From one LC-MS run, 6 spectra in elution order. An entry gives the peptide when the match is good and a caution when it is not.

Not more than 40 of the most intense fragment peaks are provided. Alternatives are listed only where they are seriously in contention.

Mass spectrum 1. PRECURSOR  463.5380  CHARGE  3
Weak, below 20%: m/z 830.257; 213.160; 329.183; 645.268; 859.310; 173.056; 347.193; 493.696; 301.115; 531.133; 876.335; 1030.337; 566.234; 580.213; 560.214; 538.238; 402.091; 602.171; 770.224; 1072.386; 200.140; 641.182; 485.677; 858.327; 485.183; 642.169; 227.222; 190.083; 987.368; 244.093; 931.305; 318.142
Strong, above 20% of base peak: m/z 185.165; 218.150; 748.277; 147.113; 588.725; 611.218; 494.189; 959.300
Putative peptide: VLGDQQHC[+45.9877]DEAK
Est. probability: 0.90
Could also be: -
Source protein: Large ribosomal subunit protein uL1 (rpl10a, Q6PC69); Measured neutral mass: 1387.592 Da
Ions assigned: a(2) = 185.165, y(2) = 218.150, y(6) = 748.277, y(1) = 147.113, y(10)++ = 588.725, y(5) = 611.218, y(8)-NH3++ = 494.189, b(2) = 213.160, y(3)-H2O = 329.183, y(11)++ = 645.268, y(7)-NH3 = 859.310, int. GD = 173.056, y(3) = 347.193, y(8)-H2O++ = 493.696, int. GDQ = 301.115, int. HC[+45.9877]DE = 531.133, y(7) = 876.335, y(10)-NH3++ = 580.213, y(9)++ = 560.214, int. HC[+45.9877]D = 402.091, y(2)-H2O = 200.140, y(7)-H2O = 858.327, y(8)-NH3 = 987.368, int. DQ = 244.093

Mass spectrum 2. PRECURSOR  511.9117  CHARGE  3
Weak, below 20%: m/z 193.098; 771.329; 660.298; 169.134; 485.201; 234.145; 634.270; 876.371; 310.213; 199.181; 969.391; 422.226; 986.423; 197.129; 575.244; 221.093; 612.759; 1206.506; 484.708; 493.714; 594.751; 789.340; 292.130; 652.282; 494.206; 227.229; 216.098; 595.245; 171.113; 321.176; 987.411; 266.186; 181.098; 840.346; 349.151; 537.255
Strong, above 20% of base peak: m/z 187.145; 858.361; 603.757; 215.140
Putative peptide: no reliable match
Measured neutral mass: 1532.713 Da

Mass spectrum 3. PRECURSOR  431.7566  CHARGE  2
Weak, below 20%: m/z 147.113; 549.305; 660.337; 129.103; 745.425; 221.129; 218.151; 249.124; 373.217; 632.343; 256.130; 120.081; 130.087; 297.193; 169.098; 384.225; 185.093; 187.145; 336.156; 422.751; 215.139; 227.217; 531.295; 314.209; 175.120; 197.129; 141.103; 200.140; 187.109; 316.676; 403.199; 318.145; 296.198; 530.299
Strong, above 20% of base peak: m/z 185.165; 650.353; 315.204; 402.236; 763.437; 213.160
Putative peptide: VLTFSPAK
Est. probability: 0.99
Could also be: -
Molecular formula: C41H67N9O11; Share of listed intensity explained: 96%; Source protein: Elongation factor 1-alpha (eef1a1l3, Q7ZWA1); Measured neutral mass: 861.499 Da
Ions assigned: a(2) = 185.165, y(6) = 650.353, y(3) = 315.204, y(4) = 402.236, y(7) = 763.437, b(2) = 213.160, y(1) = 147.113, y(5) = 549.305, y(1)-H2O = 129.103, y(7)-H2O = 745.425, int. TF-CO = 221.129, y(2) = 218.151, int. TF = 249.124, y(7)-H2O++ = 373.217, y(6)-H2O = 632.343, int. SPA = 256.130, imm. F = 120.081, y(1)-NH3 = 130.087, y(3)-H2O = 297.193, int. PA = 169.098, y(4)-H2O = 384.225, int. SP = 185.093, int. LT-CO = 187.145, int. TFS = 336.156, precursor-H2O++ = 422.751, int. LT = 215.139, y(5)-H2O = 531.295, b(3) = 314.209, int. LT-H2O = 197.129, int. PA-CO = 141.103, y(2)-H2O = 200.140, y(6)-H2O++ = 316.676, int. FSPA = 403.199, int. TFS-H2O = 318.145, b(3)-H2O = 296.198, b(5)-H2O = 530.299

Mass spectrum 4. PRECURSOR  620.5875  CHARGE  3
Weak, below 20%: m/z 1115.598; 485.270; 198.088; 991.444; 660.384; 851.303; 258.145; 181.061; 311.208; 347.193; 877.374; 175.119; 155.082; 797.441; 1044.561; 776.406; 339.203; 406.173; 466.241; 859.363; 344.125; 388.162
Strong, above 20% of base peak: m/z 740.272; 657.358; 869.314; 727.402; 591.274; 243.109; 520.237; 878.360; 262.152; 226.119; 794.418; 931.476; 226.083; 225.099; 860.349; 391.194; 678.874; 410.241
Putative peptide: KMEQ[+0.9840]ESGSLEC[+45.9877]AEESR
Est. probability: 0.70
Could also be: other (0.30)
Measured neutral mass: 1858.741 Da
Ions assigned: y(6) = 740.272, y(7) = 869.314, y(5) = 591.274, y(4) = 520.237, b(8) = 878.360, y(2) = 262.152, b(8)-H2O = 860.349, y(3) = 391.194, b(9) = 991.444, y(7)-H2O = 851.303, int. GSL = 258.145, y(1) = 175.119

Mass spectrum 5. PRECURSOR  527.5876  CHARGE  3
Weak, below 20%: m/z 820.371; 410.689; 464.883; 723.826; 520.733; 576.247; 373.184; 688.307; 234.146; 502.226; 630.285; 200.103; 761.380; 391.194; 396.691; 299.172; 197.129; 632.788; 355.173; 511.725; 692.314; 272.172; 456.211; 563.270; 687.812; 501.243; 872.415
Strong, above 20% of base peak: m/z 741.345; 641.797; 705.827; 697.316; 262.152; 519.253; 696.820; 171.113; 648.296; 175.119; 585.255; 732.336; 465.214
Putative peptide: VAQLEEQLEQESR and a sodium ion in place of a proton (+21.982 Da), position not fixed by the fragments
Est. probability: 0.90
Could also be: -
Source protein: Myosin-11a isoform X1 (myh11a, A0A8M9QFE6); Measured neutral mass: 1579.741 Da
Ions assigned: y(12)++ = 741.345, y(10)++ = 641.797, y(11)++ = 705.827, y(11)-NH3++ = 697.316, y(2) = 262.152, y(4) = 519.253, y(11)-H2O++ = 696.820, b(2) = 171.113, y(5) = 648.296, y(1) = 175.119, y(9)++ = 585.255, y(12)-H2O++ = 732.336, b(7) = 820.371, y(9)-H2O++ = 576.247, y(3)-H2O = 373.184, y(4)-NH3 = 502.226, y(5)-H2O = 630.285, int. AQ = 200.103, y(6) = 761.380, y(3) = 391.194, b(3) = 299.172, y(10)-H2O++ = 632.788, b(6) = 692.314, y(4)-H2O = 501.243, y(7)-NH3 = 872.415

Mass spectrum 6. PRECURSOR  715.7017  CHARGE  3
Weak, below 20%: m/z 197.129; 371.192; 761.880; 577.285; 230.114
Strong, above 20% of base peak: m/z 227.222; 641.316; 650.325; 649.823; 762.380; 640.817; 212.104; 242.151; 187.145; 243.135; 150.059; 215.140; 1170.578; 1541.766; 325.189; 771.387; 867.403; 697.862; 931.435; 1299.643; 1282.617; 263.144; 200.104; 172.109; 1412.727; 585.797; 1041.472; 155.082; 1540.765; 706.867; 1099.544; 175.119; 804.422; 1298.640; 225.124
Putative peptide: QALESERNELQIELQTLM
Est. probability: 0.90
Could also be: -
Molecular formula: C90H153N25O33S; Share of listed intensity explained: 70%; Source protein: Myosin-9 isoform X1 (myh9b, A0AC58J082); Measured neutral mass: 2144.083 Da
Ions assigned: b(11)-NH3++ = 641.316, b(11)++ M+1 = 650.325, b(11)++ = 649.823, b(13)-NH3++ = 762.380, b(11)-H2O++ = 640.817, int. QT-H2O = 212.104, int. LQ = 242.151, int. TL-CO = 187.145, int. LE = 243.135, y(1) = 150.059, int. TL = 215.140, b(10) = 1170.578, b(13) M+1 = 1541.766, b(11) M+1 = 1299.643, y(2) = 263.144, b(2) = 200.104, a(2) = 172.109, b(10)++ = 585.797, b(13) = 1540.765, b(11) = 1298.640, int. LE-H2O = 225.124, int. TL-H2O = 197.129, int. ELQ = 371.192, b(13)-H2O++ = 761.880, b(10)-NH3++ = 577.285, int. QT = 230.114

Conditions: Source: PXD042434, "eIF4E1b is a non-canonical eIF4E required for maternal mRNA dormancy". Sample from Danio rerio. For digestion, trypsin was used. Fragmentation type: HCD.